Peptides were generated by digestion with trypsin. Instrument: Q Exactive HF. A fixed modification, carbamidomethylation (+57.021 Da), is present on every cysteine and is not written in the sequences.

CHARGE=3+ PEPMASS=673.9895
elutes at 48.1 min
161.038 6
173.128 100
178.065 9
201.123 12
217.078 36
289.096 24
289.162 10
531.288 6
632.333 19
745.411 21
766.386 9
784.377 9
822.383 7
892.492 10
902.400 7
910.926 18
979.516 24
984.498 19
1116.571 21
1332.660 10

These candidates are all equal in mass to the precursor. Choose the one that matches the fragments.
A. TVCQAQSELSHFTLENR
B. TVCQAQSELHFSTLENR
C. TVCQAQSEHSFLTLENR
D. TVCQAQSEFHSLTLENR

Result: C, TVCQAQSEHSFLTLENR. Matched b and y ion counts: 7 for A, 7 for B, 10 for C and 8 for D.

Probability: 0.99
What each peak is:
m/z 173.128: a2+
m/z 979.516: y8+
m/z 289.096: int. CQ
m/z 745.411: y6+
m/z 1116.571: y9+
m/z 632.333: y5+
m/z 201.123: b2+
m/z 1332.660: y11+
m/z 289.162: y2+
m/z 892.492: y7+
m/z 766.386: y13++
m/z 531.288: y4+